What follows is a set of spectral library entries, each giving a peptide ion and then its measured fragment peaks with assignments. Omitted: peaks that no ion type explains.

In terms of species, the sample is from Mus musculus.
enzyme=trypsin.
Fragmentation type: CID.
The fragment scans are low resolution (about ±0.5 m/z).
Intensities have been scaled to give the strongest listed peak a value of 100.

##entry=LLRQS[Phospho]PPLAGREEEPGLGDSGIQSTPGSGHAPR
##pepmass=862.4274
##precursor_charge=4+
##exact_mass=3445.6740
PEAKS
{389.8, 14} = y8++
{580.4, 24} = b5-H3PO4
{581.6, 7} = b5-H3PO4 M+1
{676.4, 7} = y14++
{728.5, 9} = b20+++
{778.5, 70} = y8
{779.5, 38} = y8 M+1
{785.2, 7} = b22+++
{828.9, 19} = b14++ or b15-H3PO4++
{838.2, 36} = precursor-H3PO4++++
{879.4, 7} = y9
{924.2, 100} = y28+++
{962.8, 25} = b17++
{966.6, 18} = y10
{967.6, 13} = y10 M+1
{1048.8, 19} = b19++
{1071.8, 7} = b21-H3PO4++
{1094.5, 11} = y11
{1120.8, 48} = b21++
{1128.3, 12} = b22-H3PO4++
{1177.3, 28} = b22++
{1275.7, 10} = b24-H2O++
{1326.4, 7} = b25-H2O++
END
How sure: 0.99

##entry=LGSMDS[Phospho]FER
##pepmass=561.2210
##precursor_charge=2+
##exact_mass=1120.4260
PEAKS
{451.2, 5} = y3
{476.2, 19} = y7++ or a5
{486.3, 2} = b5-H2O
{512.4, 100} = precursor-H3PO4++
{552.2, 73} = precursor-H2O++
{618.3, 9} = y4
{619.3, 2} = y4 M+1
{635.3, 8} = y5-H3PO4
{671.3, 2} = b6
{720.2, 3} = b7-H3PO4
{733.4, 11} = y5
{734.4, 3} = y5 M+1
{849.4, 4} = b8-H3PO4
{864.5, 6} = y6
{865.3, 4} = y6 M+1
{910.5, 3} = y8-H3PO4
{951.4, 9} = y7
{952.3, 3} = y7 M+1
{1008.3, 10} = y8
{1009.3, 5} = y8 M+1
END
How sure: 0.99